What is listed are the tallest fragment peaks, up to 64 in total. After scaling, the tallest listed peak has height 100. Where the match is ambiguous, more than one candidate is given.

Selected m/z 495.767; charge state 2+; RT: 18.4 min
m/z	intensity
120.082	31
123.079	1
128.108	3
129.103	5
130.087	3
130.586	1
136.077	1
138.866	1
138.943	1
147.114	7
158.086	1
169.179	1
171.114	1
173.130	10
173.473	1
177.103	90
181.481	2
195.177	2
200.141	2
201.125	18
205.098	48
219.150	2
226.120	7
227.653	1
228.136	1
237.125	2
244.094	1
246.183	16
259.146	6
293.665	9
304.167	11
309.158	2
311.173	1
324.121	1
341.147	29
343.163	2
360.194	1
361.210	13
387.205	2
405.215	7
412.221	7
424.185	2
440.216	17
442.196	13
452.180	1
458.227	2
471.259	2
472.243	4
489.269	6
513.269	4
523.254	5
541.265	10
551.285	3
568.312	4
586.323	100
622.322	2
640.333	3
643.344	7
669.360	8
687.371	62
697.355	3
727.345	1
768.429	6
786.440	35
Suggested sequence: GFVTPQDVK (confident, 99%)
Molecular formula: C45H71N11O14
Theoretical neutral mass: 989.5182 Da
Cleavages seen: 7 of 8
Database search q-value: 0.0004
Protein match: MoxR-like ATPase in aerotolerance operon (KsCSTR_19160, Q1Q2G9)
Protein positions: 283-291
Neutral mass: 989.519 Da
Order taken from the database: G1-F2
Assigned peaks: immonium F (120.082); y(1)-H2O (129.103); y(1)-NH3 (130.087); y(1) (147.114); internal VT-CO (173.130); a(2) (177.103); internal VT (201.125); b(2) (205.098); internal PQ (226.120); internal QD (244.094); y(2) (246.183); y(5)++ (293.665); b(3) (304.167); internal PQD (341.147); internal QDV (343.163); y(3) (361.210); b(4)-H2O (387.205); b(4) (405.215); internal PQDV (440.216); internal TPQD (442.196); y(4)-H2O (471.259); y(4)-NH3 (472.243); y(4) (489.269); y(5)-H2O (568.312); y(5) (586.323); y(6)-H2O (669.360); y(6) (687.371); b(7)-H2O (727.345); y(7)-H2O (768.429); y(7) (786.440)

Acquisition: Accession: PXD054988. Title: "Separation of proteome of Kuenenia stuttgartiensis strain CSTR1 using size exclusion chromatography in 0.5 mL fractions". This sample is of Candidatus Kuenenia stuttgartensis origin. Experimental condition: run type: fraction series; strain: CSTR1; material: cell extract; extract: size exclusion fraction F18 (0.5 mL); fraction: F18. Protein digestion was performed with trypsin. Tandem mass spectra were obtained on Orbitrap Fusion by means of HCD fragmentation.